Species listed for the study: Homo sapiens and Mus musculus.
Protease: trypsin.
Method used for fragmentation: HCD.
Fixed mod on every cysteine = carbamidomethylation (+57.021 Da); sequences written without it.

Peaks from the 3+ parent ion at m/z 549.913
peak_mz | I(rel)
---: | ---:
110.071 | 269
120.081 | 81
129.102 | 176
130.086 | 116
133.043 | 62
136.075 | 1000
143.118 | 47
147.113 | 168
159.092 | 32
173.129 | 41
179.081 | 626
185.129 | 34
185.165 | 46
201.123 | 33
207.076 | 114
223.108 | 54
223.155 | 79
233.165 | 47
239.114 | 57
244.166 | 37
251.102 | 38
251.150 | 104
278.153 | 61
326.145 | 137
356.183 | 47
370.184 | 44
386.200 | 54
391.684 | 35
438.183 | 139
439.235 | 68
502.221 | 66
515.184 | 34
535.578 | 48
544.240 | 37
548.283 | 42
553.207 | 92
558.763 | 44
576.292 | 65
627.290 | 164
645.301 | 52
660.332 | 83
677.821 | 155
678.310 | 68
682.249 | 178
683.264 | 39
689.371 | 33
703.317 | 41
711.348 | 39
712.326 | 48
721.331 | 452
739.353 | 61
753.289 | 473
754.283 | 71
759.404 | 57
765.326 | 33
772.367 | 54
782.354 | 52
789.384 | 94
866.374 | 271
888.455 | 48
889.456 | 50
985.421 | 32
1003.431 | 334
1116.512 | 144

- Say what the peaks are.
  - y1 +K, 147.113
- y2 +M, 278.153
- y3 +C, 438.183
- y4 +D, 553.207
- y5 +E, 682.249
- y6 +A, 753.289
- y7 +L, 866.374
- y8 +H, 1003.431
- y8 2+, 502.221
- y9 +L, 1116.512
- y9 2+, 558.763
- y10 2+ +H, 627.290
- y11 2+ +T, 677.821
- y12 2+ +S, 721.331
- b1 +[Carbamyl]-Y, 207.076
- b5, 645.301
- b6 +H, 782.354
- b6 2+, 391.684
- y1-H2O, 129.102
- y1-NH3, 130.086
- y8-H2O, 985.421
- y12-H2O 2+, 712.326
- a1, 179.081
- prec-NH3 3+, 544.240
- internal LA, 185.129
- internal HL-CO, 223.155
- internal TH, 239.114
- internal HL, 251.150
- internal STH, 326.145
- imm H, 110.071
- imm C(cam), 133.043
- imm Y, 136.075

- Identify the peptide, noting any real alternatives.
  [Carbamyl]-YSTHLHLAEDCMK
Confidence: 0.85

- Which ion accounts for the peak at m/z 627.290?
  m/z 627.290 corresponds to y10 2+, i.e. the last 10 residues (HLHLAEDCMK), charge 2+.